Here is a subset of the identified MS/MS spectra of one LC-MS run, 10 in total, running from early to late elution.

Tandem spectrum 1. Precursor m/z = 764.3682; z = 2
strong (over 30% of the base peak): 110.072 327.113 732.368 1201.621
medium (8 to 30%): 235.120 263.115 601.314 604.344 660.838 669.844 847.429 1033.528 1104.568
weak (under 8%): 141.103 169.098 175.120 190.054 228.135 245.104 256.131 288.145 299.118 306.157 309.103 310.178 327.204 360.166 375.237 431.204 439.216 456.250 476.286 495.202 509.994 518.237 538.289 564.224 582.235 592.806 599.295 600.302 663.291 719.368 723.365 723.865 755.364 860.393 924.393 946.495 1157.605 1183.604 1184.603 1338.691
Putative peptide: (+42.01)-M(+15.99)HPASVQDQTTVR
Certainty: 99%
Calculated mass: 1526.7147 Da
Matched intensity: 94%
What each peak is:
175.120 → y1
375.237 → y3
476.286 → y4
604.344 → y5
719.368 → y6
847.429 → y7
946.495 → y8
1033.528 → y9
1104.568 → y10
1201.621 → y11
601.314 → y11++
1338.691 → y12
669.844 → y12++
190.054 → b1
327.113 → b2
495.202 → b4
582.235 → b5
924.393 → b8
1183.604 → y11-H2O
1184.603 → y11-NH3
592.806 → y11-NH3++
660.838 → y12-H2O++
263.115 → b2-CH4SO
309.103 → b2-H2O
360.166 → b3-CH4SO
431.204 → b4-CH4SO
518.237 → b5-CH4SO
564.224 → b5-H2O
663.291 → b6-H2O
860.393 → b8-CH4SO
299.118 → a2
732.368 → p-CH4SO++
755.364 → p-H2O++
141.103 → internal-PA-CO
169.098 → internal-PA
228.135 → internal-VQ
235.120 → internal-HP
256.131 → internal-PAS
306.157 → internal-HPA
110.072 → imm(H)

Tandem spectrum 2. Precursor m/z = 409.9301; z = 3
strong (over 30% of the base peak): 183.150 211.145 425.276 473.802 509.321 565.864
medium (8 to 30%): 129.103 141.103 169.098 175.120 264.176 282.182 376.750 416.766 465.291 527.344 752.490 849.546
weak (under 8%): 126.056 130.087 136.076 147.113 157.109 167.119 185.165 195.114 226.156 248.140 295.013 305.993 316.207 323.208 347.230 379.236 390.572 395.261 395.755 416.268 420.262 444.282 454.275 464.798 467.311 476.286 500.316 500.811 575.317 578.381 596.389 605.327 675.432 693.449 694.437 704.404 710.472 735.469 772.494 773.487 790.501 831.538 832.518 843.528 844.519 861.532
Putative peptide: PLAPPPKPVRR
Certainty: 99%
Calculated mass: 1226.7612 Da
Matched intensity: 85%
What each peak is:
175.120 → y1
527.344 → y4
264.176 → y4++
752.490 → y6
376.750 → y6++
849.546 → y7
425.276 → y7++
473.802 → y8++
316.207 → y8+++
509.321 → y9++
565.864 → y10++
211.145 → b2
282.182 → b3
379.236 → b4
476.286 → b5
157.109 → y1-H2O
735.469 → y6-NH3
832.518 → y7-NH3
416.766 → y7-NH3++
465.291 → y8-NH3++
500.811 → y9-NH3++
183.150 → a2
141.103 → internal-AP-CO
167.119 → internal-PP-CO
169.098 → internal-AP
195.114 → internal-PP
226.156 → internal-PK
323.208 → internal-PPK
420.262 → internal-PPPK
578.381 → internal-PKPVR
675.432 → internal-PPKPVR

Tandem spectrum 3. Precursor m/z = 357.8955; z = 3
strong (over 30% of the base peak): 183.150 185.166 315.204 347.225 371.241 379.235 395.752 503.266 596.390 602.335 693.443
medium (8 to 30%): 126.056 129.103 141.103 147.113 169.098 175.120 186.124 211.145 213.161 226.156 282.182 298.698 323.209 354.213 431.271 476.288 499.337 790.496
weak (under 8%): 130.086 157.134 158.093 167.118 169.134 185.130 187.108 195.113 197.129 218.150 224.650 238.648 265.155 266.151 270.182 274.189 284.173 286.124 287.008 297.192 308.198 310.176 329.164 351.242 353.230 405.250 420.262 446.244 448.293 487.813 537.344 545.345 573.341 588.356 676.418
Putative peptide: PLAPPPKPVR
Certainty: 99%
Calculated mass: 1070.6600 Da
Matched intensity: 66%
What each peak is:
175.120 → y1
274.189 → y2
371.241 → y3
186.124 → y3++
499.337 → y4
596.390 → y5
298.698 → y5++
693.443 → y6
347.225 → y6++
790.496 → y7
395.752 → y7++
431.271 → y8++
487.813 → y9++
211.145 → b2
282.182 → b3
379.235 → b4
476.288 → b5
573.341 → b6
158.093 → y1-NH3
353.230 → y3-H2O
354.213 → y3-NH3
676.418 → y6-NH3
183.150 → a2
351.242 → a4
448.293 → a5
545.345 → a6
141.103 → internal-AP-CO
157.134 → internal-LA-CO
167.118 → internal-PP-CO
169.098 → internal-AP
169.134 → internal-PV-CO
185.130 → internal-LA
195.113 → internal-PP
197.129 → internal-PV
226.156 → internal-PK
266.151 → internal-APP
323.209 → internal-PPK
420.262 → internal-PPPK

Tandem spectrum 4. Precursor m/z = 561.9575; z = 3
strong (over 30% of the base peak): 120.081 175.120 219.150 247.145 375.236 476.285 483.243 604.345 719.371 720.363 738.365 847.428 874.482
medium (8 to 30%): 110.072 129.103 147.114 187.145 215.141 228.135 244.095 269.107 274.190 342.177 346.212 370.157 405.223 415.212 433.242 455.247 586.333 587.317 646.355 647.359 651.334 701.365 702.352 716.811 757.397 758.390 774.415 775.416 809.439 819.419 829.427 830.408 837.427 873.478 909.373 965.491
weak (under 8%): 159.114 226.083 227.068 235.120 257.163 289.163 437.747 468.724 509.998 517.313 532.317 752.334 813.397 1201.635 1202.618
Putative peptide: LTMHPASVQDQTTVR
Certainty: 99%
Calculated mass: 1682.8410 Da
Matched intensity: 58%
What each peak is:
175.120 → y1
274.190 → y2
375.236 → y3
476.285 → y4
604.345 → y5
719.371 → y6
847.428 → y7
1201.635 → y11
215.141 → b2
483.243 → b4
651.334 → b6
738.365 → b7
837.427 → b8
965.491 → b9
257.163 → y2-NH3
586.333 → y5-H2O
587.317 → y5-NH3
701.365 → y6-H2O
702.352 → y6-NH3
829.427 → y7-H2O
830.408 → y7-NH3
415.212 → y7-H2O++
720.363 → b7-H2O
819.419 → b8-H2O
187.145 → a2
455.247 → a4
809.439 → a8
228.135 → internal-VQ
235.120 → internal-HP
244.095 → internal-QD
269.107 → internal-MH
370.157 → internal-TMH
110.072 → imm(H)

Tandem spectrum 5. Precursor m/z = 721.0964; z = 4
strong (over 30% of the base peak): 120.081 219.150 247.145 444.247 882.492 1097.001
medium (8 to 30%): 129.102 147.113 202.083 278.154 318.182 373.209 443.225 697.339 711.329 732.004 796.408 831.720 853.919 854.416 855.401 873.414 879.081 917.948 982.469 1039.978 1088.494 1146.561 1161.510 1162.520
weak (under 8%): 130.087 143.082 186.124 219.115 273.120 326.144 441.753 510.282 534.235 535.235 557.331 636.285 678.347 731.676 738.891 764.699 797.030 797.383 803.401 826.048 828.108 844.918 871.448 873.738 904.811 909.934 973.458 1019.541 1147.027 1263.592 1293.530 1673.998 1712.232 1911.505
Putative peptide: VFAASNVNDEQDDEAEKHPEVLPAEK
Certainty: 99%
Calculated mass: 2880.3414 Da
Matched intensity: 72%
What each peak is:
147.113 → y1
444.247 → y4
557.331 → y5
882.492 → y8
441.753 → y8++
510.282 → y9++
738.891 → y13++
796.408 → y14++
853.919 → y15++
917.948 → y16++
982.469 → y17++
1039.978 → y18++
1097.001 → y19++
731.676 → y19+++
764.699 → y20+++
831.720 → y22+++
855.401 → y23+++
879.081 → y24+++
247.145 → b2
318.182 → b3
803.401 → b8
129.102 → y1-H2O
130.087 → y1-NH3
844.918 → y15-H2O++
973.458 → y17-H2O++
1088.494 → y19-NH3++
219.150 → a2
143.082 → internal-AA
202.083 → internal-SN
219.115 → internal-FA
273.120 → internal-ASN
120.081 → imm(F)
854.416 → y15++ 13C

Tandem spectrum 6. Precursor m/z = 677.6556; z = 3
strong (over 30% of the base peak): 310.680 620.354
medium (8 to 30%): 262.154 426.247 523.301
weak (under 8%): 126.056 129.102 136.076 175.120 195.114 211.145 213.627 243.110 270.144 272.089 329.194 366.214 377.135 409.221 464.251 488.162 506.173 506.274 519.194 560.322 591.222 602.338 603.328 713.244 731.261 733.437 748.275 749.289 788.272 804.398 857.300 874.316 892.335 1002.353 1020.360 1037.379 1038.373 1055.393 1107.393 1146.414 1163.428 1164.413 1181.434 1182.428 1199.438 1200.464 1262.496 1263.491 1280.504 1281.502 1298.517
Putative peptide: SSDSENQGSYSGVIPPPPGR
Certainty: 99%
Calculated mass: 2029.9341 Da
Matched intensity: 86%
What each peak is:
175.120 → y1
329.194 → y3
426.247 → y4
213.627 → y4++
523.301 → y5
262.154 → y5++
620.354 → y6
310.680 → y6++
733.437 → y7
377.135 → b4
506.173 → b5
748.275 → b7
892.335 → b9
1055.393 → b10
1199.438 → b12
1298.517 → b13
409.221 → y4-NH3
506.274 → y5-NH3
603.328 → y6-NH3
272.089 → b3-H2O
488.162 → b5-H2O
788.272 → b8-NH3
874.316 → b9-H2O
1037.379 → b10-H2O
1038.373 → b10-NH3
1181.434 → b12-H2O
1182.428 → b12-NH3
1280.504 → b13-H2O
1281.502 → b13-NH3
195.114 → internal-PP
211.145 → internal-IP
243.110 → internal-NQ
136.076 → imm(Y)

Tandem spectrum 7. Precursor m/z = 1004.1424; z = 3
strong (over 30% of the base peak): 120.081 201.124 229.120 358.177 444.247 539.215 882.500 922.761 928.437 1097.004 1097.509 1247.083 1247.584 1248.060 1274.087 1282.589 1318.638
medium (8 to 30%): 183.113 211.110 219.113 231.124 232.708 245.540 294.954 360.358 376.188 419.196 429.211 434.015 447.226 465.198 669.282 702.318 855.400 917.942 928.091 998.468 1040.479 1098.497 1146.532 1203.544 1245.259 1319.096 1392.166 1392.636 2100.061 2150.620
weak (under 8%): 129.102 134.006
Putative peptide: EVFAASNVNDEQDDEAEKHPEVLPAEK
Certainty: 90%
Calculated mass: 3009.3840 Da
Matched intensity: 63%
What each peak is:
444.247 → y4
882.500 → y8
917.942 → y16++
1097.004 → y19++
1146.532 → y20++
1203.544 → y21++
1247.083 → y22++
1282.589 → y23++
229.120 → b2
376.188 → b3
447.226 → b4
129.102 → y1-H2O
1274.087 → y23-NH3++
211.110 → b2-H2O
358.177 → b3-H2O
429.211 → b4-H2O
702.318 → b7-NH3
201.124 → a2
998.468 → p-NH3+++
219.113 → internal-FA
120.081 → imm(F)
1097.509 → y19++ 13C
1247.584 → y22++ 13C

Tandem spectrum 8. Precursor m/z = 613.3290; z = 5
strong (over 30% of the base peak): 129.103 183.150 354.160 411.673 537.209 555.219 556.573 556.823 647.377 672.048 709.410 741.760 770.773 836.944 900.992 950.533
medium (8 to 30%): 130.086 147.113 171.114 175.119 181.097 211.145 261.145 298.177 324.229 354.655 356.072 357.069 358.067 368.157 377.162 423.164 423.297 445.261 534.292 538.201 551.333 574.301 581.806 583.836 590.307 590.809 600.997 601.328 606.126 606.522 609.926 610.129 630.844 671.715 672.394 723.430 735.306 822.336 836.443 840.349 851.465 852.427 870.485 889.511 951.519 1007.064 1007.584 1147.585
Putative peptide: SDHTNPTSPLLVKPSDLLEENKINSSVK
Certainty: 99%
Calculated mass: 3061.5932 Da
Matched intensity: 66%
What each peak is:
147.113 → y1
534.292 → y5
647.377 → y6
889.511 → y8
445.261 → y8++
1147.585 → y10
574.301 → y10++
630.844 → y11++
836.944 → y15++
900.992 → y16++
600.997 → y16+++
950.533 → y17++
1007.064 → y18++
671.715 → y18+++
709.410 → y19+++
741.760 → y20+++
770.773 → y21+++
555.219 → b5
377.162 → b7++
840.349 → b8
129.103 → y1-H2O
130.086 → y1-NH3
423.164 → b4-H2O
537.209 → b5-H2O
735.306 → b7-H2O
368.157 → b7-H2O++
822.336 → b8-H2O
411.673 → b8-H2O++
609.926 → p-NH3^5
183.150 → internal-PL-CO
211.145 → internal-PL
298.177 → internal-SPL
324.229 → internal-PLL
423.297 → internal-PLLV
601.328 → y16+++ 13C
610.129 → p-NH3^5 13C
672.048 → y18+++ 13C

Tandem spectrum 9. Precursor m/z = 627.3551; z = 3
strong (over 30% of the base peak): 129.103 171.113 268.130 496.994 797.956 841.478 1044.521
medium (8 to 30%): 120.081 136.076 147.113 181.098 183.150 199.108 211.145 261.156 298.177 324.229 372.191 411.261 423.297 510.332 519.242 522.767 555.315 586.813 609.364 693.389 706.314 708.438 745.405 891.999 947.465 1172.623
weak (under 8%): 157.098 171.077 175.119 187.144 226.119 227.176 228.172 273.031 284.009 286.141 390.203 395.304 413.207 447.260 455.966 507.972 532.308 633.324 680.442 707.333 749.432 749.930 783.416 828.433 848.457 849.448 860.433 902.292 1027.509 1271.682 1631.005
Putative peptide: PTSPLLVKPSDLLEENK
Certainty: 99%
Calculated mass: 1879.0302 Da
Matched intensity: 75%
What each peak is:
147.113 → y1
261.156 → y2
390.203 → y3
519.242 → y4
745.405 → y6
860.433 → y7
947.465 → y8
1044.521 → y9
522.767 → y9++
1172.623 → y10
586.813 → y10++
1271.682 → y11
749.432 → y13++
797.956 → y14++
532.308 → y14+++
841.478 → y15++
891.999 → y16++
199.108 → b2
286.141 → b3
609.364 → b6
708.438 → b7
129.103 → y1-H2O
372.191 → y3-H2O
1027.509 → y9-NH3
181.098 → b2-H2O
268.130 → b3-H2O
171.113 → a2
183.150 → internal-PL-CO
211.145 → internal-PL
227.176 → internal-LL
228.172 → internal-VK
298.177 → internal-SPL
324.229 → internal-PLL
411.261 → internal-SPLL
413.207 → internal-PSDL
423.297 → internal-PLLV
749.930 → y13++ 13C

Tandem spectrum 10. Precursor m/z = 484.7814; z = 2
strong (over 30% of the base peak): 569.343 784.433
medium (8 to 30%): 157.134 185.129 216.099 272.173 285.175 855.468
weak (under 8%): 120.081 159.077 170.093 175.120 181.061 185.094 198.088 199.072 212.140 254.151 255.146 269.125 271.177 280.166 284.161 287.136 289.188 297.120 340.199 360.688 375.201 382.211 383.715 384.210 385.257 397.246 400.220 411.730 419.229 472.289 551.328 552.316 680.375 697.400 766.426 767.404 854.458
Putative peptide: LASQPSIPR
Certainty: 99%
Calculated mass: 967.5451 Da
Matched intensity: 88%
What each peak is:
175.120 → y1
272.173 → y2
385.257 → y3
472.289 → y4
569.343 → y5
285.175 → y5++
784.433 → y7
855.468 → y8
185.129 → b2
400.220 → b4
255.146 → y2-NH3
551.328 → y5-H2O
552.316 → y5-NH3
680.375 → y6-NH3
340.199 → y6-H2O++
766.426 → y7-H2O
767.404 → y7-NH3
383.715 → y7-H2O++
384.210 → y7-NH3++
254.151 → b3-H2O
382.211 → b4-H2O
157.134 → a2
159.077 → internal-AS
185.094 → internal-PS
198.088 → internal-SQ-H2O
216.099 → internal-SQ
269.125 → internal-ASQ-H2O
287.136 → internal-ASQ

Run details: Organism of origin: Homo sapiens. Note that fragmentation was by HCD.